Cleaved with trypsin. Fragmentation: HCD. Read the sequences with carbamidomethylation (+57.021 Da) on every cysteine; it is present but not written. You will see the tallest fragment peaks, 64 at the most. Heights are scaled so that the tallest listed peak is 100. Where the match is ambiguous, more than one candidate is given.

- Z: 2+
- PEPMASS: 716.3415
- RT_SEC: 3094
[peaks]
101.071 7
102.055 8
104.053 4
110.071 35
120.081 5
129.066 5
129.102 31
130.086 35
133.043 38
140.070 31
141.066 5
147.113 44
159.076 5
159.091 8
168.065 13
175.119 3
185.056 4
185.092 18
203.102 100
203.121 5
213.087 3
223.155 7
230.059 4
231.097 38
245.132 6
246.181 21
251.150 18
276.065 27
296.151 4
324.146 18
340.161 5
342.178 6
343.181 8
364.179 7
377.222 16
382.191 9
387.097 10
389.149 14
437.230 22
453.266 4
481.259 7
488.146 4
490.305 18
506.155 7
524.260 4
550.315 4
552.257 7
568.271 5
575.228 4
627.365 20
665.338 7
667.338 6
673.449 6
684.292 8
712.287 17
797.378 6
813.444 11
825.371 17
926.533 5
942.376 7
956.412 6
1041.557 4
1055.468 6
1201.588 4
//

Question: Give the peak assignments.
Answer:
102.055 → Imm-E
104.053 → Imm-M
110.071 → Imm-H
129.102 → y1-H2O
130.086 → y1-NH3
133.043 → Imm-C(cam)
147.113 → y1
159.091 → Imm-W
203.102 → a2
213.087 → b2-H2O
223.155 → internal HL-CO
231.097 → b2
245.132 → internal LM
246.181 → y2
251.150 → internal HL
276.065 → internal CD
296.151 → internal WH-CO
324.146 → internal WH
377.222 → y3
382.191 → internal HLM
389.149 → internal CDL
437.230 → internal LWH
481.259 → internal HLMV
488.146 → b4-H2O
490.305 → y4
506.155 → b4
550.315 → internal LWHL
552.257 → internal DLWH
568.271 → internal WHLM
575.228 → internal CDLW
627.365 → y5
813.444 → y6
926.533 → y7
942.376 → b7
1041.557 → y8
1055.468 → b8
1201.588 → y9

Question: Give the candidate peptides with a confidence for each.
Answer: TECDLWHLMVK
Match confidence: very strong

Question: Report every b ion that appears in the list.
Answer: b2, b4, b7 and b8.

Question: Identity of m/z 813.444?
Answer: Peak at m/z 813.444, assigned y6: the last 6 residues (WHLMVK), charge 1+.

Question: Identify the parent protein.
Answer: DENN domain-containing protein 3 (DENND3, A2RUS2), residues 799 to 809.